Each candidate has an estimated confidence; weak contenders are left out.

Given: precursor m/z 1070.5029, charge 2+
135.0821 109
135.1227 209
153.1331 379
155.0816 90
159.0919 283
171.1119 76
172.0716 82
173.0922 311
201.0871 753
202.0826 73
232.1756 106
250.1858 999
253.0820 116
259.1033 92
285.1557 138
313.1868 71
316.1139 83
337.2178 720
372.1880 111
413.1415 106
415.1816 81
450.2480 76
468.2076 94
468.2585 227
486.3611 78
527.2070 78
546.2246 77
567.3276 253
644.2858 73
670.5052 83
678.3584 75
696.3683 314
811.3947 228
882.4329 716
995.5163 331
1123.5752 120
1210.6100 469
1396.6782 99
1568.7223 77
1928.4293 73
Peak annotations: y1-18 = 135.1227, y1 = 153.1331, imm(W) = 159.0919, LG internal = 171.1119, GN internal = 172.0716, a2 = 173.0922, b2 = 201.0871, NS internal = 202.0826, y2-18 = 232.1756, y2 = 250.1858, GNS internal = 259.1033, LGN internal = 285.1557, QIA internal = 313.1868, ADE internal = 316.1139, y3 = 337.2178, LGNS internal = 372.1880, ADEV internal = 415.1816, y4-18 = 450.2480, b5-17 = 468.2076, y4 = 468.2585, y5 = 567.3276, y6-18 = 678.3584, y6 = 696.3683, y7 = 811.3947, y8 = 882.4329, y9 = 995.5163, y10 = 1123.5752, y11 = 1210.6100, y12 = 1396.6782, y14 = 1568.7223
Hits:
1. AELGNSGDWSQIADEVMSPK[+6.0201] (0.99)
Formula: C84[13C]6H140N24O34S; Monoisotopic mass: 2138.9886 Da; Cleavages seen: 14 of 19; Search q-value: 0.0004; Protein match: Villin-1 (Vil1, Q62468); Position in protein: 730-749; Organism: Mus musculus; Precursor neutral mass: 2138.991 Da; Order taken from the database: A1-E2, L3-S6, G7-D8

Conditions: In terms of species, the sample is from Mus musculus. Conditions of this sample: treatment: germ-free. The peptides result from digestion with trypsin. MS/MS fragmentation: HCD.